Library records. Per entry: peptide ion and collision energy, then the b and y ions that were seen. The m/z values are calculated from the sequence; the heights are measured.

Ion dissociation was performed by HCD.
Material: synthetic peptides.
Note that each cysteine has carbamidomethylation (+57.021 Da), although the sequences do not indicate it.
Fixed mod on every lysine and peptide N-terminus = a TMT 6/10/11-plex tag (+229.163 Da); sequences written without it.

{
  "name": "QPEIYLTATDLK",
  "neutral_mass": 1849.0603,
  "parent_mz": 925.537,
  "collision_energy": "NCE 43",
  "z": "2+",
  "mz": [358.229, 376.276, 455.282, 489.360, 584.324, 604.387, 697.408, 698.400, 705.434, 776.472, 860.472, 877.519, 973.556, 990.603, 1074.603, 1153.667, 1492.846],
  "rel": [100, 35, 4, 54, 35, 8, 17, 3, 9, 9, 10, 9, 3, 6, 1, 3, 2],
  "assignment": ["b(1)", "y(1)", "b(2)", "y(2)", "b(3)", "y(3)", "b(4)", "y(10)^2", "y(4)", "y(5)", "b(5)", "y(6)", "b(6)", "y(7)", "b(7)", "y(8)", "y(11)"]
}

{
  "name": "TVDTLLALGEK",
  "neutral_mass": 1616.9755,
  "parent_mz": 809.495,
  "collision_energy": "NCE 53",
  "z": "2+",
  "mz": [331.218, 376.276, 430.286, 505.318, 545.313, 562.340, 646.361, 675.424, 746.461, 759.445, 872.529, 943.566],
  "rel": [56, 18, 16, 3, 100, 11, 35, 5, 3, 18, 5, 1],
  "assignment": ["b(1)", "y(1)", "b(2)", "y(2)", "b(3)", "y(3)", "b(4)", "y(4)", "y(5)", "b(5)", "b(6)", "b(7)"]
}

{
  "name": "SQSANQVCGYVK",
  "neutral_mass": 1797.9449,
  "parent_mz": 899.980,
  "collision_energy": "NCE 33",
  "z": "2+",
  "mz": [317.202, 376.276, 445.261, 475.344, 532.293, 603.330, 638.407, 695.429, 717.373, 845.431, 855.460, 944.500, 954.528, 1082.587, 1104.531, 1161.552, 1196.630, 1267.667, 1324.615, 1354.699, 1423.684, 1482.757],
  "rel": [27, 100, 32, 36, 23, 24, 10, 27, 20, 34, 44, 27, 18, 7, 8, 6, 9, 6, 12, 8, 10, 3],
  "assignment": ["b(1)", "y(1)", "b(2)", "y(2)", "b(3)", "b(4)", "y(3)", "y(4)", "b(5)", "b(6)", "y(5)", "b(7)", "y(6)", "y(7)", "b(8)", "b(9)", "y(8)", "y(9)", "b(10)", "y(10)", "b(11)", "y(11)"]
}

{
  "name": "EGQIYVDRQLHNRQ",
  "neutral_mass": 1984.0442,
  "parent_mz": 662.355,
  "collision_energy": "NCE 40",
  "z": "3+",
  "mz": [147.076, 277.643, 303.178, 334.185, 359.213, 416.234, 417.220, 476.265, 544.293, 554.279, 595.822, 657.377, 659.851, 664.845, 667.363, 716.393, 721.387, 784.923, 785.416, 795.422, 813.927, 820.440, 841.944, 919.509, 951.523, 1034.536],
  "rel": [10, 4, 7, 2, 18, 12, 17, 43, 100, 24, 24, 74, 21, 4, 23, 21, 4, 15, 13, 14, 15, 30, 21, 8, 2, 16],
  "assignment": ["y(1)", "y(4)^2", "y(2)", "y(5)^2", "b(1)", "b(2)", "y(3)", "y(7)^2", "b(3)", "y(4)", "b(8)^2", "b(4)", "b(9)^2", "y(10)^2", "y(5)", "b(10)^2", "y(11)^2", "b(11)^2", "y(12)^2", "y(6)", "y(13)^2", "b(5)", "b(12)^2", "b(6)", "y(7)", "b(7)"]
}

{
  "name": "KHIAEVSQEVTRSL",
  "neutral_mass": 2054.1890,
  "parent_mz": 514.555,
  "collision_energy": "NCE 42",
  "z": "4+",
  "mz": [110.071, 132.102, 219.134, 242.167, 279.862, 294.218, 303.541, 346.555, 362.747, 375.235, 408.589, 419.289, 454.808, 476.283, 519.329, 568.863, 575.351, 587.428, 612.379, 676.409, 704.394, 724.487, 832.452, 919.484],
  "rel": [14, 3, 3, 4, 3, 10, 6, 6, 93, 7, 1, 48, 52, 35, 100, 14, 30, 6, 5, 2, 23, 3, 5, 2],
  "assignment": ["H immonium", "y(1)", "y(2)", "b(2)^3", "b(3)^3", "b(1)^2", "b(4)^3", "b(5)^3", "b(2)^2", "y(3)", "b(7)^3", "b(3)^2", "b(4)^2", "y(4)", "b(5)^2", "b(6)^2", "y(5)", "b(1)", "b(7)^2", "b(8)^2", "y(6)", "b(2)", "y(7)", "y(8)"]
}

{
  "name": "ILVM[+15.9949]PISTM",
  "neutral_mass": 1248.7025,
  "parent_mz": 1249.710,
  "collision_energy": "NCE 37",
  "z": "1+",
  "mz": [251.106, 338.138, 343.254, 456.338, 548.275, 555.407, 702.442, 912.579],
  "rel": [1, 1, 60, 100, 6, 86, 16, 1],
  "assignment": ["y(2)", "y(3)", "b(1)", "b(2)", "y(5)", "b(3)", "b(4)", "b(6)"]
}

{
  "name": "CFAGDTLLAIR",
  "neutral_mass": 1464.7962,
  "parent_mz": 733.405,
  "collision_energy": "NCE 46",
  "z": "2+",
  "mz": [175.119, 288.203, 359.240, 390.201, 472.324, 537.269, 585.408, 608.306, 665.328, 686.456, 780.355, 858.504, 881.402, 929.541, 994.487, 1076.610, 1107.571],
  "rel": [92, 9, 11, 58, 8, 27, 8, 26, 17, 44, 100, 4, 51, 5, 16, 5, 4],
  "assignment": ["y(1)", "y(2)", "y(3)", "b(1)", "y(4)", "b(2)", "y(5)", "b(3)", "b(4)", "y(6)", "b(5)", "y(8)", "b(6)", "y(9)", "b(7)", "y(10)", "b(8)"]
}

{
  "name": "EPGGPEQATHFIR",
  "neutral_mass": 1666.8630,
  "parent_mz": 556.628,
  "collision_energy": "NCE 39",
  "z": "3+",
  "mz": [175.119, 286.669, 288.203, 337.193, 359.213, 372.711, 435.271, 456.266, 513.287, 549.788, 570.308, 572.330, 655.336, 667.361, 673.378, 744.415, 796.404, 872.474, 924.462, 995.500, 1001.516],
  "rel": [18, 11, 6, 4, 38, 1, 18, 2, 16, 2, 100, 19, 2, 1, 20, 20, 13, 10, 2, 1, 5],
  "assignment": ["y(1)", "y(4)^2", "y(2)", "y(5)^2", "b(1)", "y(6)^2", "y(3)", "b(2)", "b(3)", "y(9)^2", "b(4)", "y(4)", "y(12)^2", "b(5)", "y(5)", "y(6)", "b(6)", "y(7)", "b(7)", "b(8)", "y(8)"]
}

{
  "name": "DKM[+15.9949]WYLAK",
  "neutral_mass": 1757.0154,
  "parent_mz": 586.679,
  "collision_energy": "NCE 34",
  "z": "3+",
  "mz": [345.197, 351.731, 376.276, 425.249, 447.313, 518.289, 560.397, 599.820, 656.362, 691.881, 707.420, 723.460, 909.540],
  "rel": [50, 27, 42, 23, 85, 35, 100, 58, 27, 12, 23, 38, 12],
  "assignment": ["b(1)", "b(2)^2", "y(1)", "b(3)^2", "y(2)", "b(4)^2", "y(3)", "b(5)^2", "b(6)^2", "b(7)^2", "y(7)^2", "y(4)", "y(5)"]
}

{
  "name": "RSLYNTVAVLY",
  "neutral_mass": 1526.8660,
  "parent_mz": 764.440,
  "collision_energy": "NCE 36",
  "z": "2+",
  "mz": [182.081, 295.165, 386.271, 432.250, 482.774, 532.309, 567.827, 617.361, 673.903, 749.451, 863.494, 964.541, 1063.610, 1134.647, 1233.715],
  "rel": [6, 9, 1, 6, 39, 54, 100, 17, 2, 2, 4, 13, 9, 31, 10],
  "assignment": ["y(1)", "y(2)", "b(1)", "b(5)^2", "b(6)^2", "b(7)^2", "b(8)^2", "b(9)^2", "b(10)^2", "b(4)", "b(5)", "b(6)", "b(7)", "b(8)", "b(9)"]
}

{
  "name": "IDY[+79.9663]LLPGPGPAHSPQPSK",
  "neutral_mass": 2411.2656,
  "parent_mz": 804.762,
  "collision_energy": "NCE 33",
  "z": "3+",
  "mz": [343.254, 376.276, 393.240, 436.756, 458.281, 463.308, 505.285, 560.361, 589.330, 617.841, 666.367, 688.419, 694.878, 743.404, 770.892, 785.472, 814.395, 872.504, 926.963, 927.479, 978.003, 1009.563, 1024.532, 1035.517, 1080.600, 1081.553, 1177.653, 1234.674, 1235.627, 1403.717, 1485.801],
  "rel": [10, 13, 5, 4, 11, 3, 15, 49, 10, 2, 25, 5, 5, 60, 41, 100, 65, 34, 9, 74, 3, 7, 2, 4, 4, 16, 3, 2, 7, 6, 2],
  "assignment": ["b(1)", "y(1)", "y(5)^2", "y(6)^2", "b(2)", "y(2)", "y(7)^2", "y(3)", "y(9)^2", "y(10)^2", "y(11)^2", "y(4)", "y(12)^2", "y(13)^2", "b(12)^2", "y(5)", "b(4)", "y(6)", "b(15)^2", "b(5)", "y(16)^2", "y(7)", "b(6)", "y(17)^2", "y(8)", "b(7)", "y(9)", "y(10)", "b(9)", "b(11)", "y(13)"]
}

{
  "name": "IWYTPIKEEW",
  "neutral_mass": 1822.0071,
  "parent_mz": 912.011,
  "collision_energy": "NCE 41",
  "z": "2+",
  "mz": [343.254, 529.334, 692.397, 745.445, 793.445, 820.440, 933.524, 1003.581, 1030.577, 1131.625, 1294.688, 1480.767],
  "rel": [100, 64, 47, 4, 36, 29, 8, 7, 62, 16, 13, 8],
  "assignment": ["b(1)", "b(2)", "b(3)", "b(8)^2", "b(4)", "y(4)", "y(5)", "b(6)", "y(6)", "y(7)", "y(8)", "y(9)"]
}